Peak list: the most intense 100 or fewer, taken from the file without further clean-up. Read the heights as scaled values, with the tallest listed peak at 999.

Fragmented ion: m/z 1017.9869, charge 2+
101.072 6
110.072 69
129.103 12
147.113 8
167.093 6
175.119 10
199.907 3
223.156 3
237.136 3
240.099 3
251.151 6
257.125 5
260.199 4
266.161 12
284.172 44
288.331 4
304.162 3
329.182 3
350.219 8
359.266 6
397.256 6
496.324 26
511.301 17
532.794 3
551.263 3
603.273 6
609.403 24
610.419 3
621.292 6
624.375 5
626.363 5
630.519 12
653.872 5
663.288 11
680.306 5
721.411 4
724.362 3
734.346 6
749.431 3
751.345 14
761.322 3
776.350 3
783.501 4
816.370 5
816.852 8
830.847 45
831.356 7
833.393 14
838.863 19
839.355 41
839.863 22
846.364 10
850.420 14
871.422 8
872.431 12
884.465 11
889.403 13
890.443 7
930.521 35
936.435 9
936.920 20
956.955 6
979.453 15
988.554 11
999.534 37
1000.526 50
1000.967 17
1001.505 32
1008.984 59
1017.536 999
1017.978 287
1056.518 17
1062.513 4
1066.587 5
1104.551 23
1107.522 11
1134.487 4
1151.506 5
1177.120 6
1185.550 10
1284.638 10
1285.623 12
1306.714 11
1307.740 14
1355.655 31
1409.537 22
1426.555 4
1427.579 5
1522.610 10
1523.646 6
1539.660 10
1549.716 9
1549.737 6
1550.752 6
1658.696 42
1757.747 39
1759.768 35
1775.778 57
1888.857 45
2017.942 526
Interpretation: QQTQH(+57.02)AVEGDC(+57.02)DIHVLK (favoured); or (+57.02)-QQTQHAVEGDC(+57.02)DIHVLK (outside chance)
Localization is not certain.
Source protein: Alpha-2-HS-glycoprotein (AHSG, P12763); Position in protein: 104-120; Organism: Bos taurus; Neutral mass: 2033.959 Da
Fragment matches (top candidate): 101.072 is a1, 110.072 is H immonium, 129.103 is y1-18, 147.113 is y1, 240.099 is b2-17, 257.125 is b2, 260.199 is y2, 350.219 is internal-IHV, 359.266 is y3, 496.324 is y4, 609.403 is y5, 663.288 is b5-17, 680.306 is b5, 751.345 is b6, 761.322 is b13-18(2+), 833.393 is b7-17, 838.863 is b14(2+), 850.420 is b7, 884.465 is y7, 936.435 is b16-17(2+), 979.453 is b8, 1008.984 is parent-18(2+), 1056.518 is y9, 1134.487 is b10-17, 1151.506 is b10, 1185.550 is y10, 1284.638 is y11, 1355.655 is y12, 1409.537 is b12-17, 1426.555 is b12, 1522.610 is b13-17, 1539.660 is b13, 1549.737 is y13, 1550.752 is y13 isotope, 1658.696 is b14-18, 1757.747 is b15-18, 1775.778 is b15, 1888.857 is b16

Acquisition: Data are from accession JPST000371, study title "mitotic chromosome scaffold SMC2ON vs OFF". Organism(s): Gallus gallus. Sample details: material: mitotic chromosome scaffold; silac mix: SMC2 on versus SMC2 off. Proteolysis was carried out with trypsin. Instrument used: LTQ Orbitrap Velos.